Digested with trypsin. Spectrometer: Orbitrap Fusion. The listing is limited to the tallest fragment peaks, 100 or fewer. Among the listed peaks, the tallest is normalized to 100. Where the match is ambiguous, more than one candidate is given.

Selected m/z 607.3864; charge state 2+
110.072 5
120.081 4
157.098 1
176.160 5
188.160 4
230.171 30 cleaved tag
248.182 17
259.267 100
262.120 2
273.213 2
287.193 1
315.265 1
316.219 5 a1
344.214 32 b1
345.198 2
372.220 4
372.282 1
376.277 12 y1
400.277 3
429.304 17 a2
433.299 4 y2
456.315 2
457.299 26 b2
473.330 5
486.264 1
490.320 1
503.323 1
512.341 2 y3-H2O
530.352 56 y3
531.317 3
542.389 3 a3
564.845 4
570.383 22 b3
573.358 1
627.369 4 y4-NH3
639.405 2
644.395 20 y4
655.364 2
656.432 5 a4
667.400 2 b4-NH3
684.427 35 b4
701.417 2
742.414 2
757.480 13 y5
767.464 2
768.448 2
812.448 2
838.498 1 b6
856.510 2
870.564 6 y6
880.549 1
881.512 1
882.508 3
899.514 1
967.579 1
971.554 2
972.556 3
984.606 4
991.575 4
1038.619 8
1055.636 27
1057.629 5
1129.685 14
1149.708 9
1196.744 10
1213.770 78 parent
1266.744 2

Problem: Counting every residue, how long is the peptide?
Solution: Residue count: 7.

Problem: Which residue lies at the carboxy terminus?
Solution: Lysine, i.e. K.

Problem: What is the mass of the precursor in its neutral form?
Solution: That works out to 1212.758 Da: (m/z − 1.00728) × 2.

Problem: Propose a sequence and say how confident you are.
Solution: (tmt)-NILNPGK(tmt)
Conf.: 99%

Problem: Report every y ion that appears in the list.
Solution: y1, y2, y3, y4, y5 and y6.

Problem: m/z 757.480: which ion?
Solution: Peak m/z 757.480 -> y5: the last 5 residues (LNPGK), charge 1+.

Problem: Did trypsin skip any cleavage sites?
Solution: Missed sites: 0.

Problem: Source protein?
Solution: Glycolate oxidase subunit GlcD (glcD, P94535), residues 450 to 456.